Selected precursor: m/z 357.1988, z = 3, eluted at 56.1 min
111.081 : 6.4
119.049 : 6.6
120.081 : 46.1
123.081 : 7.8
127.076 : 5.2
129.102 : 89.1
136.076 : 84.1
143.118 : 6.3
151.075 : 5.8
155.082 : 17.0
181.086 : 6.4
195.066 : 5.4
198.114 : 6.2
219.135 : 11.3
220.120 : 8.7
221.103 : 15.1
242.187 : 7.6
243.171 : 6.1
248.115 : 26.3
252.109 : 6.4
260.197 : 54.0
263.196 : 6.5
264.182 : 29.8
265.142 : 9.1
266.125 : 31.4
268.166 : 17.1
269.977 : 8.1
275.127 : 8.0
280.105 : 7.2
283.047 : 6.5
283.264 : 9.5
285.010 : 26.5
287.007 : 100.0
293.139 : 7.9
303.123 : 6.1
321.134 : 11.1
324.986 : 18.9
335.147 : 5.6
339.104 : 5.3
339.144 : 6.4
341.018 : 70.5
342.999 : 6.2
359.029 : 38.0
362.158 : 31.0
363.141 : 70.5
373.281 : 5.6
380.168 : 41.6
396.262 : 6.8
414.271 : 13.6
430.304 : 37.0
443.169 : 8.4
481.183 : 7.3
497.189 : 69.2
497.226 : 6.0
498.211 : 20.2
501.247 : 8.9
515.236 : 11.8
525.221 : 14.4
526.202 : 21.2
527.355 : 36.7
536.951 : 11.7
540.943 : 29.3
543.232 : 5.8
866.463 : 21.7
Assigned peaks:
260.197,y2+
373.281,y3+
430.304,y4+
527.355,y5+
264.182,y5++
266.125,b2+
380.168,b3+
543.232,b4+
242.187,y2-H2O+
243.171,y2-NH3+
248.115,b2-H2O+
362.158,b3-H2O+
363.141,b3-NH3+
525.221,b4-H2O+
526.202,b4-NH3+
515.236,a4+
268.166,internal-PGI
396.262,internal-PGIK
136.076,immonium Y
Leading candidate: QHNYPGIKL
Match probability: 0.99
Mods: none
Mass error: +2.7 ppm
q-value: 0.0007
Organism: Homo sapiens
Order not fixed by the main ion series: Q1-H2, K8-L9

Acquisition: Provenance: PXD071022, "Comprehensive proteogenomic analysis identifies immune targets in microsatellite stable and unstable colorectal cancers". Organism: Homo sapiens. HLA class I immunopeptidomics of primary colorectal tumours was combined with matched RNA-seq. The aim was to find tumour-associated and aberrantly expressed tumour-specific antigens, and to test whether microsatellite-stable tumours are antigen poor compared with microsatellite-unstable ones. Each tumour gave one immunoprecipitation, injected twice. The sample: material: primary tumor tissue (colon); clinical group: colorectal adenocarcinoma; extract: HLA class I peptides (W6/32 immunoprecipitation). No enzymatic digestion preceded the measurement of these peptides. Source instrument: Orbitrap Ascend.